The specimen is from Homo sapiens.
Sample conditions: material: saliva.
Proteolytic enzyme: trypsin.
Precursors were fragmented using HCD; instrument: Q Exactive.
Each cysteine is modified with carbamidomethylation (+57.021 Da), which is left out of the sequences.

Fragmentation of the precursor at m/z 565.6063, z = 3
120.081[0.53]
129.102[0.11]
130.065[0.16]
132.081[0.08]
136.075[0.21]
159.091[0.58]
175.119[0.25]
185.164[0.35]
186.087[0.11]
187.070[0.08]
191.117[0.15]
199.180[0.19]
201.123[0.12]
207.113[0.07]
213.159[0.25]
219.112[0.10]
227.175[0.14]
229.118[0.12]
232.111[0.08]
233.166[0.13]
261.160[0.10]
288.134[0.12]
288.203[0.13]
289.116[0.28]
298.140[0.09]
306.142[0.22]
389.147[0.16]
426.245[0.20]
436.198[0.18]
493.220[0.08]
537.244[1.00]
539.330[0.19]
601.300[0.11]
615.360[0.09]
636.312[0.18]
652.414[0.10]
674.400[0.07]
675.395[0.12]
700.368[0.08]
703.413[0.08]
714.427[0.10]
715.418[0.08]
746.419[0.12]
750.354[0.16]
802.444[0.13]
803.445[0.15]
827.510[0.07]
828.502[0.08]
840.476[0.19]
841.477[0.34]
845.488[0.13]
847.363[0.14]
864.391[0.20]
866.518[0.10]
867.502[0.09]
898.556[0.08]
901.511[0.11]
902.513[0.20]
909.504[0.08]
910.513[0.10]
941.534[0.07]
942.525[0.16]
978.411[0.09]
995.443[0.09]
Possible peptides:
1) LVVECVMNNVTCTR [almost certain, 99%]
PTMs: only the fixed ones | Cleavages seen: 9 of 13 | Taxon: Homo sapiens | Neutral mass: 1693.797 Da | Residues the ladder does not order: L1-V2, V3-C5, C12-T13
Identified fragments:
175.119	y1
185.164	a2
213.159	b2
389.147	VEC internal
436.198	y3
537.244	y4
601.300	b5
636.312	y5
700.368	b6
750.354	y6
847.363	y7-NH3
864.391	y7
978.411	y8-NH3
995.443	y8